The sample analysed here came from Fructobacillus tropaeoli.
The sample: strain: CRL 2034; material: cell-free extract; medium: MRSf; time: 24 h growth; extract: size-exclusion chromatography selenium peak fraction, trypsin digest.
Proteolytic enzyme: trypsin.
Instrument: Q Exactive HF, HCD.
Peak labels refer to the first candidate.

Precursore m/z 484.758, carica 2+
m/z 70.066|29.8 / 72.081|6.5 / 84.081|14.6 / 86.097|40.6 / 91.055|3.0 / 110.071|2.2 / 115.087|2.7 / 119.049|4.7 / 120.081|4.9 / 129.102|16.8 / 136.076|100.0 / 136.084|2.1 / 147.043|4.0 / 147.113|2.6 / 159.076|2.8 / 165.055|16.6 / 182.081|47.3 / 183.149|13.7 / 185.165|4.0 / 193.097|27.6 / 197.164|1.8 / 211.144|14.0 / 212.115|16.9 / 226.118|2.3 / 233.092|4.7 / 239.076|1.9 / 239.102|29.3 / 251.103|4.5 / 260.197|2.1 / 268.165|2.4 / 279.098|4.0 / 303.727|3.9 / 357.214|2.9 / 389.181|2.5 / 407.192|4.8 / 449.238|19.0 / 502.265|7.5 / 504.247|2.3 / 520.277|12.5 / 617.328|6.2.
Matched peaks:
immonium P: 70.066
immonium K-NH3: 84.081
immonium L/I: 86.097
immonium Y: 136.076
y_1: 182.081
internal LP-CO: 183.149
internal LP: 211.144
y_2: 239.102
a_2: 251.103
internal PIG: 268.165
b_2: 279.098
internal DKL: 357.214
b_3-H2O: 389.181
b_3: 407.192
y_4: 449.238
b_4-H2O: 502.265
b_4: 520.277
b_5: 617.328
Proposed peptide: YDKLPIGY
Probability: 99%
Mods: none
Theoretical neutral mass: 967.5015 Da
Source protein: D-alanine--D-alanyl carrier protein ligase (dltA, A0ABN9YRP7)
Species: Fructobacillus tropaeoli